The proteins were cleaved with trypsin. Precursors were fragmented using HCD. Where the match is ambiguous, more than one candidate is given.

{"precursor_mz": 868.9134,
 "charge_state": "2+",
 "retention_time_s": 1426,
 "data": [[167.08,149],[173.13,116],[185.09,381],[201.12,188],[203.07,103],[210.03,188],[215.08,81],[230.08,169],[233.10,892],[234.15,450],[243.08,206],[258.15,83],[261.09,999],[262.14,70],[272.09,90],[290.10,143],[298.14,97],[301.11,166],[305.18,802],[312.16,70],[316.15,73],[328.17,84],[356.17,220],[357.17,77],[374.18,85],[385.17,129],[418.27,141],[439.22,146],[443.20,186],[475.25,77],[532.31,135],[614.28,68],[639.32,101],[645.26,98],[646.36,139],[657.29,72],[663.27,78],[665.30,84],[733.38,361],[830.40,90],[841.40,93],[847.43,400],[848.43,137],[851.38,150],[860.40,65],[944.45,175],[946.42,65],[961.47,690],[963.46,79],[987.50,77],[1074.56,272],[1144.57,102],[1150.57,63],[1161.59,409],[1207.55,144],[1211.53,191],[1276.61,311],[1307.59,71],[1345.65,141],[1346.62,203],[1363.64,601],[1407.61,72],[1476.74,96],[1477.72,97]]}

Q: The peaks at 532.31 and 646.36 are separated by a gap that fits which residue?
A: For a gap of 114.05, the match is asparagine (N), with residue mass 114.04.

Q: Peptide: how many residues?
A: The peptide has 16 residues.

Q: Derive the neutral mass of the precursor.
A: 1735.812 Da, where the mass equals 2 times (m/z − 1.00728).

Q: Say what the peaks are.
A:
234.15	y2
305.18	y3
418.27	y4
532.31	y5
646.36	y6
733.38	y7
847.43	y8
961.47	y9
1074.56	y10
1161.59	y11
1276.61	y12
1363.64	y13
1476.74	y14
261.09	b2
374.18	b3
663.27	b6
830.40	y8-NH3
944.45	y9-NH3
1144.57	y11-NH3
1345.65	y13-H2O
1346.62	y13-NH3
243.08	b2-H2O
356.17	b3-H2O
443.20	b4-H2O
645.26	b6-H2O
233.10	a2
860.40	parent-NH3^2
173.13	internal-LS-CO
201.12	internal-LS
203.07	internal-SD
272.09	internal-SDS-H2O
290.10	internal-SDS
298.14	internal-LSD-H2O
316.15	internal-LSD

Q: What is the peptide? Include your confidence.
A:
  EMLSDSLNNSNNIASK	99%